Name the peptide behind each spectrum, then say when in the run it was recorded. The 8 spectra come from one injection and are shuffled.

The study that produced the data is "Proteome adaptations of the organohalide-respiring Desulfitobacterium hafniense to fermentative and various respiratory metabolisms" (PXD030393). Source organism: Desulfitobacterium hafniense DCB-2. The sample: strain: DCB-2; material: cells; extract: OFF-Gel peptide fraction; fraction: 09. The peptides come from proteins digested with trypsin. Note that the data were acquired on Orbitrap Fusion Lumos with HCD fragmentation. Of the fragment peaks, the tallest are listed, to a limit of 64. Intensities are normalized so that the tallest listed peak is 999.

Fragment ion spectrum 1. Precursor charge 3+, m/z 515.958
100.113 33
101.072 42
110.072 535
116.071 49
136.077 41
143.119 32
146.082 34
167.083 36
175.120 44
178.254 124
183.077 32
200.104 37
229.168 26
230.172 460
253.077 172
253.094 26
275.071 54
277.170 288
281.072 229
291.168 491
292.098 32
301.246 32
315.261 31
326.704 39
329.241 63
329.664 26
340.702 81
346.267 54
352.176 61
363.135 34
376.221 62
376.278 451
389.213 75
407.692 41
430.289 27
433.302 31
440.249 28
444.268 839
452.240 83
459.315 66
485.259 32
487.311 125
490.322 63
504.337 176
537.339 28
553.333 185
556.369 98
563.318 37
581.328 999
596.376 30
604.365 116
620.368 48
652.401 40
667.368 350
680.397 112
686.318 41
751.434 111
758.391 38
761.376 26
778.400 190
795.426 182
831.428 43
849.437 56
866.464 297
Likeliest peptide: [TMT6plex]-VDHVAQM[Dioxidation]QK[TMT6plex] [probable]
Peak identities: Imm-Q (101.072); Imm-H (110.072); int AQ (200.104); whole tag (230.172); int DH (253.094); b3++ (291.168); int QM[Dioxidation] (292.098); a1+ (301.246); b1+ (329.241); b4++ (340.702); int AQM[Dioxidation] (363.135); b5++ (376.221); y1+ (376.278); b6++ (440.249); b2+ (444.268); y2-NH3+ (487.311); y2+ (504.337); a3+ (553.333); b3-H2O+ (563.318); b3+ (581.328); a4+ (652.401); y3+ (667.368); b4+ (680.397); b5+ (751.434); y4-NH3+ (778.400); y4+ (795.426); y5-NH3+ (849.437); y5+ (866.464)
RT (min): 55.3

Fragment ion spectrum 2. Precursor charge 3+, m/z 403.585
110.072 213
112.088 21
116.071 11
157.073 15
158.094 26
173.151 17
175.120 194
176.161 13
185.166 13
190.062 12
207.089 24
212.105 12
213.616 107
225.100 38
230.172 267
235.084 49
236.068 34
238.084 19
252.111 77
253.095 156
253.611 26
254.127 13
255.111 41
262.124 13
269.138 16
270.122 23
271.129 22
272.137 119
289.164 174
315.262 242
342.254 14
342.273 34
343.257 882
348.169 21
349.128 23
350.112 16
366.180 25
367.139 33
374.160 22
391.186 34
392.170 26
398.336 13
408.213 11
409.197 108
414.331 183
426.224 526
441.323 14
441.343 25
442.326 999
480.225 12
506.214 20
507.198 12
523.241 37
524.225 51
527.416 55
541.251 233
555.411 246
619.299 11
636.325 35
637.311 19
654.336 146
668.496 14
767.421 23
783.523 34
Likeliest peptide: [TMT6plex]-LVILDHNR [secure]
Peak identities: Imm-H (110.072); Imm-R-NH3 (112.088); y1-NH3+ (158.094); y1+ (175.120); y3++ (213.616); int DH-CO (225.100); whole tag (230.172); int HN (252.111); int DH (253.095); y4-H2O++ (262.124); y4++ (271.129); y2-NH3+ (272.137); y2+ (289.164); a1+ (315.262); b1+ (343.257); int LDH (366.180); int DHN (367.139); y3-H2O+ (408.213); y3-NH3+ (409.197); a2+ (414.331); y3+ (426.224); b2+ (442.326); int LDHN (480.225); y4-H2O+ (523.241); y4-NH3+ (524.225); a3+ (527.416); y4+ (541.251); b3+ (555.411); y5-H2O+ (636.325); y5-NH3+ (637.311); y5+ (654.336); b4+ (668.496); y6+ (767.421); b5+ (783.523)
RT (min): 75.3

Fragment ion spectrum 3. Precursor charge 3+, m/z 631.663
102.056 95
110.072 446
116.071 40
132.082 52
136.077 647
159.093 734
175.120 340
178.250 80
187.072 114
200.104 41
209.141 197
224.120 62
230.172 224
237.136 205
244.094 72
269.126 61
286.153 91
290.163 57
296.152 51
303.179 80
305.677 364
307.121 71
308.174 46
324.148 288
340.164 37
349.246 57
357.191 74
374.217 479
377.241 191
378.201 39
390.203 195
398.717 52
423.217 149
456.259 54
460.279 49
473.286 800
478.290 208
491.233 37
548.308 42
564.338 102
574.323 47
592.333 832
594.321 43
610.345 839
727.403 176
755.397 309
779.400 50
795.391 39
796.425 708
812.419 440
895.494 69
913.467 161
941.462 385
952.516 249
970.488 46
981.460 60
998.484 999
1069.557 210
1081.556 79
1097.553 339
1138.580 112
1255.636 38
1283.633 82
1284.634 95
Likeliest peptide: [TMT6plex]-FTNYGEGVWHVAQR [secure]
Peak identities: Imm-E (102.056); Imm-H (110.072); Imm-Y (136.077); Imm-W (159.093); y1+ (175.120); int GE (187.072); int AQ (200.104); int HV-CO (209.141); whole tag (230.172); int HV (237.136); int GEG (244.094); y2-NH3+ (286.153); int WH-CO (296.152); y2+ (303.179); y5++ (305.677); int HVA (308.174); int WH (324.148); a1+ (349.246); y3-NH3+ (357.191); y3+ (374.217); b1+ (377.241); y6-NH3++ (390.203); y6++ (398.717); int VWH (423.217); y4-NH3+ (456.259); b2-H2O+ (460.279); y4+ (473.286); b2+ (478.290); a3+ (564.338); b3-H2O+ (574.323); b3+ (592.333); y5+ (610.345); a4+ (727.403); b4+ (755.397); y6-NH3+ (779.400); b5-NH3+ (795.391); y6+ (796.425); b5+ (812.419); y7+ (895.494); a6+ (913.467); b6+ (941.462); y8+ (952.516); a7+ (970.488); b7-NH3+ (981.460); b7+ (998.484); a8+ (1069.557); y9+ (1081.556); b8+ (1097.553); y10+ (1138.580); a9+ (1255.636); b9+ (1283.633); b9+ M+1 (1284.634)
RT (min): 84.8

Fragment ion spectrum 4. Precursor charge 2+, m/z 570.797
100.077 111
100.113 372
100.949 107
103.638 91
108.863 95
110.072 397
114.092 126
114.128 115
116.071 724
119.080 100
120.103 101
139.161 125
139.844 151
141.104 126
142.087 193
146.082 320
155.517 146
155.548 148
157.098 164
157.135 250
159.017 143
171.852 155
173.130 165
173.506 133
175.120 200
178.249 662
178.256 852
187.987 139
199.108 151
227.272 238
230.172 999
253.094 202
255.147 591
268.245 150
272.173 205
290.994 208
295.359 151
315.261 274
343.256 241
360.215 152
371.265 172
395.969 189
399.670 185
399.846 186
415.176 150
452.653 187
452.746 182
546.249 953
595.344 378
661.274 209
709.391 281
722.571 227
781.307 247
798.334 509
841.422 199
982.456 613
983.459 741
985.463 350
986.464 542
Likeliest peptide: [TMT6plex]-LHDNC[Carbamidomethyl]PR [secure]
Peak identities: Imm-H (110.072); y1+ (175.120); whole tag (230.172); y2-NH3+ (255.147); y2+ (272.173); a1+ (315.261); b1+ (343.256); y6++ (399.670); y3-NH3+ (415.176); y4+ (546.249); b3+ (595.344); y5+ (661.274); b4+ (709.391); y6-NH3+ (781.307); y6+ (798.334)
RT (min): 40.9

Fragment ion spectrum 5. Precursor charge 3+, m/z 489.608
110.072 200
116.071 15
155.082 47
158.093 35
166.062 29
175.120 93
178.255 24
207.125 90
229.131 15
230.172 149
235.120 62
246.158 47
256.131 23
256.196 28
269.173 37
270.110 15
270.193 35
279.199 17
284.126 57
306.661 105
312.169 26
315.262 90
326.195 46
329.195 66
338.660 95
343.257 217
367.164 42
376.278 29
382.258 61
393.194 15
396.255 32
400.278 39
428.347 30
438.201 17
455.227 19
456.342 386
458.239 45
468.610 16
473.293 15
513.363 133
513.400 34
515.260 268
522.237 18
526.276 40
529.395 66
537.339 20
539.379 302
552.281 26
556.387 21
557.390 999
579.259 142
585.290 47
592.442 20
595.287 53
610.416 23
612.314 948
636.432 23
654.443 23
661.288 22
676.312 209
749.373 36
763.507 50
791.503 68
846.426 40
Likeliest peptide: [TMT6plex]-ILTPHPGEM[Oxidation]AR [secure]
Peak identities: Imm-H (110.072); int PG (155.082); y1-NH3+ (158.093); y1+ (175.120); int PH-CO (207.125); y2-NH3+ (229.131); whole tag (230.172); int PH (235.120); y2+ (246.158); int PGE (284.126); y6-CH4SO++ (306.661); a1+ (315.262); y3-CH4SO+ (329.195); y6++ (338.660); b1+ (343.257); y3+ (393.194); b5++ (396.255); a2+ (428.347); b2+ (456.342); y4-CH4SO+ (458.239); b7++ (473.293); y5-CH4SO+ (515.260); y4+ (522.237); a3+ (529.395); b3-H2O+ (539.379); b3+ (557.390); y5+ (579.259); y6-CH4SO+ (612.314); b4-H2O+ (636.432); b4+ (654.443); y6+ (676.312); y7-CH4SO+ (749.373); a5+ (763.507); b5+ (791.503); y8-CH4SO+ (846.426)
RT (min): 61.8

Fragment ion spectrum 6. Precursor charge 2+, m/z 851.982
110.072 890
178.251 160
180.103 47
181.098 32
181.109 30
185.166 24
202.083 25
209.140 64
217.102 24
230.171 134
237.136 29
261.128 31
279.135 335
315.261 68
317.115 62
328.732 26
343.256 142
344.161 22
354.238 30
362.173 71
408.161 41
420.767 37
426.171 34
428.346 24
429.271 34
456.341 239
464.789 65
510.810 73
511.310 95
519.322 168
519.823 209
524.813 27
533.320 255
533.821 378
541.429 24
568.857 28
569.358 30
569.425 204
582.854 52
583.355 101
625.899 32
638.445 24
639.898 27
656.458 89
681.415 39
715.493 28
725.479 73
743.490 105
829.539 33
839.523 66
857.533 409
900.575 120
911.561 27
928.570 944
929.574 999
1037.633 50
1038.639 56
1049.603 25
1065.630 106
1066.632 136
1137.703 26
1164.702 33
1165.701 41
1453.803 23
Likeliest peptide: [TMT6plex]-LLISSNAHVIM[Oxidation]PY [secure]
Peak identities: Imm-H (110.072); int SN (202.083); int HV-CO (209.140); whole tag (230.171); int HV (237.136); int IM[Oxidation] (261.128); y2+ (279.135); a1+ (315.261); b1+ (343.256); y3-CH4SO+ (362.173); y3-H2O+ (408.161); y3+ (426.171); a2+ (428.346); b2+ (456.341); b8++ (533.320); a3+ (541.429); b3+ (569.425); b9++ (582.854); b4-H2O+ (638.445); b4+ (656.458); a5+ (715.493); b5-H2O+ (725.479); b5+ (743.490); a6+ (829.539); b6-H2O+ (839.523); b6+ (857.533); a7+ (900.575); b7+ (928.570); b7+ M+1 (929.574); a8+ (1037.633); a8+ M+1 (1038.639); b8+ (1065.630); b8+ M+1 (1066.632); b9+ (1164.702); b9+ M+1 (1165.701)
RT (min): 99.1

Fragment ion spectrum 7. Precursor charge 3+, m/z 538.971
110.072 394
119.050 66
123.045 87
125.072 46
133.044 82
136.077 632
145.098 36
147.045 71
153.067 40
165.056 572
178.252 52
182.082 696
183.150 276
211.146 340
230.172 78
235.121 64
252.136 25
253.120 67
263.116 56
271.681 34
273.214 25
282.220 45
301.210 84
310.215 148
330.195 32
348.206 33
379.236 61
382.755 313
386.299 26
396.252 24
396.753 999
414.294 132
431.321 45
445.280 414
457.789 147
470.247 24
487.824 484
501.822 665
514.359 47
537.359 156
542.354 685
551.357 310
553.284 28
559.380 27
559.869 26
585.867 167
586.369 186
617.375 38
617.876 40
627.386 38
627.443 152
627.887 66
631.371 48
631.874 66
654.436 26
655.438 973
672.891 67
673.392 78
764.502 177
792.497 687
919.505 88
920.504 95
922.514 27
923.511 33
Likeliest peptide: [TMT6plex]-ALQIHPLVC[Carbamidomethyl]TAY [secure]
Peak identities: Imm-H (110.072); Imm-C(cam) (133.044); Imm-Y (136.077); y1+ (182.082); int PL-CO (183.150); int PL (211.146); whole tag (230.172); int HP (235.121); y2+ (253.120); a1+ (273.214); b1+ (301.210); int PLV (310.215); int IHP (348.206); a2+ (386.299); b5++ (396.753); b2+ (414.294); b6++ (445.280); int PLVC[Carbamidomethyl] (470.247); b7++ (501.822); a3+ (514.359); b3+ (542.354); b8++ (551.357); a4+ (627.443); b9++ (631.371); b9++ M+1 (631.874); b4+ (655.438); b10-H2O++ (672.891); b10-H2O++ M+1 (673.392); a5+ (764.502); b5+ (792.497)
RT (min): 96.3

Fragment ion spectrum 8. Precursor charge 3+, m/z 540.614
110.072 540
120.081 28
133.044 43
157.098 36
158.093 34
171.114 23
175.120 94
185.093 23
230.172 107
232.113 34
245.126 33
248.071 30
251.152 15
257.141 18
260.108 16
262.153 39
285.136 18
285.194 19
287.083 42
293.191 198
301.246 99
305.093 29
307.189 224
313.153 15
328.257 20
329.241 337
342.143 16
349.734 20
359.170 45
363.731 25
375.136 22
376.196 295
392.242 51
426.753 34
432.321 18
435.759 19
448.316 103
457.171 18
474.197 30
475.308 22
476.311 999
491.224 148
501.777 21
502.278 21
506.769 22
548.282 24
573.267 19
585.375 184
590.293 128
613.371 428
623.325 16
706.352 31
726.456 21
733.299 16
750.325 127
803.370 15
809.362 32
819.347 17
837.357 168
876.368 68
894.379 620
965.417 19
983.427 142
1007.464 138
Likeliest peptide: [TMT6plex]-VFHLGSC[Carbamidomethyl]VDNSR [secure]
Peak identities: Imm-H (110.072); Imm-F (120.081); Imm-C(cam) (133.044); y1-NH3+ (158.093); int LG (171.114); y1+ (175.120); whole tag (230.172); int C[Carbamidomethyl]V-CO (232.113); y2-NH3+ (245.126); int SC[Carbamidomethyl] (248.071); int HL (251.152); int FH-CO (257.141); int C[Carbamidomethyl]V (260.108); y2+ (262.153); int FH (285.136); int GSC[Carbamidomethyl]-H2O (287.083); a1+ (301.246); int GSC[Carbamidomethyl] (305.093); b3++ (307.189); b1+ (329.241); y3-NH3+ (359.170); b4++ (363.731); int C[Carbamidomethyl]VD (375.136); y3+ (376.196); b5++ (392.242); b6-H2O++ (426.753); b6++ (435.759); a2+ (448.316); y4-NH3+ (474.197); b2+ (476.311); y4+ (491.224); b7-H2O++ (506.769); y5-NH3+ (573.267); a3+ (585.375); y5+ (590.293); b3+ (613.371); b4+ (726.456); y6-NH3+ (733.299); y6+ (750.325); y7-H2O+ (819.347); y7+ (837.357); y8-H2O+ (876.368); y8+ (894.379); y9+ (1007.464)
RT (min): 73.2